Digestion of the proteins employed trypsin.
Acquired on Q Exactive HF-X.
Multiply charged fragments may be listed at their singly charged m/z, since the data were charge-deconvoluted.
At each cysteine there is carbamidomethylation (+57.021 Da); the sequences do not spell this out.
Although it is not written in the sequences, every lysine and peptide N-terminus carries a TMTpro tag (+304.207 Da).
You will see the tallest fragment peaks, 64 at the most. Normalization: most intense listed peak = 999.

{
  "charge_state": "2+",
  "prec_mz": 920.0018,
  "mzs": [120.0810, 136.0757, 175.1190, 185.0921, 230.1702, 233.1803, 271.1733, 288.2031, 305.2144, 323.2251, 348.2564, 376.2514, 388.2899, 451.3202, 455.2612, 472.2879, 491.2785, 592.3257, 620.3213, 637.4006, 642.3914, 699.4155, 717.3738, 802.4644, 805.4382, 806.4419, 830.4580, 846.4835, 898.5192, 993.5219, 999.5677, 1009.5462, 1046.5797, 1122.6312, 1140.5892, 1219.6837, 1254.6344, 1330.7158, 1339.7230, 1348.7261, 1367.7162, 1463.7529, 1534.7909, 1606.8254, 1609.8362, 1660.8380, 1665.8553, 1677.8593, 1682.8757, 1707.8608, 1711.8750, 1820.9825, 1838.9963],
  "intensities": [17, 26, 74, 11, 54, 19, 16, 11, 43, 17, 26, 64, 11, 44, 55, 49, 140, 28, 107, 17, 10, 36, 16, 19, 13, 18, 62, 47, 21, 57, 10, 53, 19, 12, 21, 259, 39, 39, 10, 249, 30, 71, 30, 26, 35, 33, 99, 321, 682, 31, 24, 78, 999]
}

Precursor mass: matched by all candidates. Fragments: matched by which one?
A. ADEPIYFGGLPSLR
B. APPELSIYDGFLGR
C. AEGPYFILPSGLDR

Choice A (ADEPIYFGGLPSLR).

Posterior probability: 99%
Fragment matches: 120.08 imm F, 136.08 imm Y, 175.12 y1+, 271.17 y2-NH3+, 288.20 y2+, 305.21 tag ion, 348.26 a1+, 376.25 b1+, 455.26 y4-NH3+, 472.29 y4+, 491.28 b2+, 592.33 a3+, 620.32 b3+, 642.39 y6+, 699.42 y7+, 717.37 b4+, 802.46 a5+, 830.46 b5+, 846.48 y8+, 993.52 b6+, 1009.55 y9+, 1122.63 y10+, 1140.59 b7+, 1219.68 y11+, 1254.63 b9+, 1330.72 y12-H2O+, 1339.72 a10+, 1348.73 y12+, 1367.72 b10+, 1463.75 y13+, 1839.00 parent+